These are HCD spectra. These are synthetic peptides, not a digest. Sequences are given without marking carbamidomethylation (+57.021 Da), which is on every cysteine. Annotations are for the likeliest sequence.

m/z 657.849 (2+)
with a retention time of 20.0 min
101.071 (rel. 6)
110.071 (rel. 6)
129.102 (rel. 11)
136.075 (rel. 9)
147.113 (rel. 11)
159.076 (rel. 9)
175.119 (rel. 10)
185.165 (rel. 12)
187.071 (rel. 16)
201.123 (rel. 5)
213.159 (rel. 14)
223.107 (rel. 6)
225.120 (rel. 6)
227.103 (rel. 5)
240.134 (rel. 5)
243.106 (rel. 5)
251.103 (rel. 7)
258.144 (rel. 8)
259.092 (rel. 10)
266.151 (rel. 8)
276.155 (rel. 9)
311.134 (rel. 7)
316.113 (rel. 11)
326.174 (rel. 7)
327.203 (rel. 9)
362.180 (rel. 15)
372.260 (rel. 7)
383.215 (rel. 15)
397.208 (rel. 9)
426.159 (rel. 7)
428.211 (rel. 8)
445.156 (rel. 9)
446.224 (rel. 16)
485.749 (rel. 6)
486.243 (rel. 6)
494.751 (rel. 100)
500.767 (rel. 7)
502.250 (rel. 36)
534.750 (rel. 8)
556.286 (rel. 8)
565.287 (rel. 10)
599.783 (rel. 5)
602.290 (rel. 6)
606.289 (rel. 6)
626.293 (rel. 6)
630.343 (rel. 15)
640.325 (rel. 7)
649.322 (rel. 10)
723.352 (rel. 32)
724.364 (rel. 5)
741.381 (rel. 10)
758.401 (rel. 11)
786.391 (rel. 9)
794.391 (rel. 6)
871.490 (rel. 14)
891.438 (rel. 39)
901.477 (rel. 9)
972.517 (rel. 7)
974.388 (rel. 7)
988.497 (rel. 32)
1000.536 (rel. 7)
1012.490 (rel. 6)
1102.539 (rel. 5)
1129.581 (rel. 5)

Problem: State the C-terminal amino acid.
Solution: R, that is, arginine.

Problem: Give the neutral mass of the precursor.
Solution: 1313.683 Da, from (m/z − 1.00728) × 2.

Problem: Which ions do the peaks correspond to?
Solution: 175.119 y1 +R; 383.215 y3 +HA; 723.352 y7; 362.180 y7²⁺; 794.391 y8 +A; 891.438 y9 +P; 446.224 y9²⁺; 988.497 y10 +P; 494.751 y10²⁺; 1102.539 y11 +N; 213.159 b2 +VL; 327.203 b3 +N; 485.749 y10-H2O²⁺; 486.243 y10-NH3²⁺; 185.165 a2; 240.134 internal APA; 266.151 internal PPA; 110.071 H immonium

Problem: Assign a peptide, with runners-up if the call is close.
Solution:
  VLNPPAPAGDHAR, probability 0.99

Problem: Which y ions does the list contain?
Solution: y1, y3, y7, y8, y9, y10 and y11.